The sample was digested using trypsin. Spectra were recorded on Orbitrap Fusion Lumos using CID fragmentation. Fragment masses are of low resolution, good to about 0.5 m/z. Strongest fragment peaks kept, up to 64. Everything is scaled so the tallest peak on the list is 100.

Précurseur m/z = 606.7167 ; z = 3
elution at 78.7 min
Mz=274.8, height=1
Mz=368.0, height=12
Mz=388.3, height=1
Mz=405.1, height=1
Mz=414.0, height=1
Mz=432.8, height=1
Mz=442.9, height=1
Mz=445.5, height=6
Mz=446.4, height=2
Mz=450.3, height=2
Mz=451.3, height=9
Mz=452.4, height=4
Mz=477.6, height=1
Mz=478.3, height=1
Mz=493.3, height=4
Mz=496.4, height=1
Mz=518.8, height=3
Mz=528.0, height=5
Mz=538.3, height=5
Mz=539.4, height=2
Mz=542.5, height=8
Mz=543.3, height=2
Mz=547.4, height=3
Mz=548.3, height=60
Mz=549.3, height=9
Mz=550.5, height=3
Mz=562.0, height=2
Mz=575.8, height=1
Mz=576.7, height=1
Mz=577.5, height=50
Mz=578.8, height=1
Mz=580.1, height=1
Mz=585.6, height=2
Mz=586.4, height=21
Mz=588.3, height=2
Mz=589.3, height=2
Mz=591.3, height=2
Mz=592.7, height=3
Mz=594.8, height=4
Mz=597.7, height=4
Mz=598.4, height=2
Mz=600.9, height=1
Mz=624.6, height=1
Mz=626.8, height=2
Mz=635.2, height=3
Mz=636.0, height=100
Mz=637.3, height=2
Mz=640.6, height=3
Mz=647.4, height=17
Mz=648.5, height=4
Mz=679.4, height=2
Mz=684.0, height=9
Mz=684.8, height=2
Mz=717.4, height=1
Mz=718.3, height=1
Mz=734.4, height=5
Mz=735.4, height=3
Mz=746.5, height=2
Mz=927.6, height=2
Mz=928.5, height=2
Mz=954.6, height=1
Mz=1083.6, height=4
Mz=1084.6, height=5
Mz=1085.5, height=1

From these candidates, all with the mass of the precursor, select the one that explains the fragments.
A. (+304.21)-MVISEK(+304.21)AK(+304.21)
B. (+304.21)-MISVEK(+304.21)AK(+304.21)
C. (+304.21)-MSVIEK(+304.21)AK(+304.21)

Best fit: B
Per candidate, the matched b and y ions number 9 for A, 11 for B and 8 for C.

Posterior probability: 0.95
Peaks accounted for:
mz,ion
368.0,b4²⁺
451.3,y1
542.5,y4²⁺
1083.6,y4